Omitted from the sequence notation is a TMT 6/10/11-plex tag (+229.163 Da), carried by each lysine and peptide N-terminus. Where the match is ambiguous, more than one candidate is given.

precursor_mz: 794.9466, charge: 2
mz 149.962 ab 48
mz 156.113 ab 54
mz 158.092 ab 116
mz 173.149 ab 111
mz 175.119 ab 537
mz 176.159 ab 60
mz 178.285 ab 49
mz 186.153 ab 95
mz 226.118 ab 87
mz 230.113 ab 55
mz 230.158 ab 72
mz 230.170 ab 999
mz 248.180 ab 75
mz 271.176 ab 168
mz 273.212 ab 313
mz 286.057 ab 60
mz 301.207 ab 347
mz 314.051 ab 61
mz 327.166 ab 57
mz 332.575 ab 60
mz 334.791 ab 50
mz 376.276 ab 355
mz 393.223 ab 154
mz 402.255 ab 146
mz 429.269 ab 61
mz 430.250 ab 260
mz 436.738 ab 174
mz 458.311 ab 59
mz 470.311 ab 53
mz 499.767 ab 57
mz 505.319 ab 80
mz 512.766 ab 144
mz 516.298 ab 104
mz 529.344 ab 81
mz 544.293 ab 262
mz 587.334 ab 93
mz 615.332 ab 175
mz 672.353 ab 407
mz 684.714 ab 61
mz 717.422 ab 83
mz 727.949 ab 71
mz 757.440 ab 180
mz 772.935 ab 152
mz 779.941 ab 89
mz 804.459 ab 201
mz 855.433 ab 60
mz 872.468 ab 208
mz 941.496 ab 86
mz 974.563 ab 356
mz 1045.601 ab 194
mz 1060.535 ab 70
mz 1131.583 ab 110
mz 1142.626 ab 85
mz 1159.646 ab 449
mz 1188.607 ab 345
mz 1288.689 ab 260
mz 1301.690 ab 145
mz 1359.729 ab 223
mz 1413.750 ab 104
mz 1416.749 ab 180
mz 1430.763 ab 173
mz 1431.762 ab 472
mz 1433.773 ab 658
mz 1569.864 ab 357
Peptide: AENAGLSSTAGLLR (confidence 99%)
PTMs: only the fixed ones | Monoisotopic mass: 1587.8783 Da | Precursor error: +0.2 ppm | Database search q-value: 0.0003 | Protein: Transcription factor JunB (JUNB, A0A8C0NSJ2) | Protein's organism: Canis lupus | Precursor neutral mass: 1587.879 Da
Interpreted peaks:
mz 149.962 ab 48 id ?
mz 156.113 ab 54 id ?
mz 158.092 ab 116 id y1-NH3
mz 173.149 ab 111 id ?
mz 175.119 ab 537 id y1
mz 176.159 ab 60 id ?
mz 178.285 ab 49 id ?
mz 186.153 ab 95 id ?
mz 226.118 ab 87 id ?
mz 230.113 ab 55 id internal TAG
mz 230.158 ab 72 id ?
mz 230.170 ab 999 id intact tag
mz 248.180 ab 75 id ?
mz 271.176 ab 168 id y2-NH3
mz 273.212 ab 313 id a1
mz 286.057 ab 60 id ?
mz 301.207 ab 347 id b1
mz 314.051 ab 61 id ?
mz 327.166 ab 57 id ?
mz 332.575 ab 60 id ?
mz 334.791 ab 50 id ?
mz 376.276 ab 355 id ?
mz 393.223 ab 154 id ?
mz 402.255 ab 146 id a2
mz 429.269 ab 61 id ?
mz 430.250 ab 260 id b2
mz 436.738 ab 174 id ?
mz 458.311 ab 59 id y4
mz 470.311 ab 53 id ?
mz 499.767 ab 57 id ?
mz 505.319 ab 80 id ?
mz 512.766 ab 144 id ?
mz 516.298 ab 104 id a3
mz 529.344 ab 81 id y5
mz 544.293 ab 262 id b3
mz 587.334 ab 93 id a4
mz 615.332 ab 175 id b4
mz 672.353 ab 407 id b5
mz 684.714 ab 61 id ?
mz 717.422 ab 83 id y7
mz 727.949 ab 71 id ?
mz 757.440 ab 180 id ?
mz 772.935 ab 152 id ?
mz 779.941 ab 89 id ?
mz 804.459 ab 201 id y8
mz 855.433 ab 60 id b7-NH3
mz 872.468 ab 208 id b7
mz 941.496 ab 86 id b8-H2O
mz 974.563 ab 356 id y10
mz 1045.601 ab 194 id y11
mz 1060.535 ab 70 id b9
mz 1131.583 ab 110 id b10
mz 1142.626 ab 85 id y12-NH3
mz 1159.646 ab 449 id y12
mz 1188.607 ab 345 id b11
mz 1288.689 ab 260 id y13
mz 1301.690 ab 145 id b12
mz 1359.729 ab 223 id ?
mz 1413.750 ab 104 id ?
mz 1416.749 ab 180 id ?
mz 1430.763 ab 173 id ?
mz 1431.762 ab 472 id ?
mz 1433.773 ab 658 id ?
mz 1569.864 ab 357 id ?

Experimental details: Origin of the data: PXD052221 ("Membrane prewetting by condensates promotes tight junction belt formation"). Organism: Canis lupus familiaris. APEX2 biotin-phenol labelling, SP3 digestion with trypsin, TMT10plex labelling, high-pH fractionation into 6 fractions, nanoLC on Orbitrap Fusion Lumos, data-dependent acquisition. Conditions of this sample: strain: MDCK-II. Protease: trypsin. MS instrument: Orbitrap Fusion Lumos.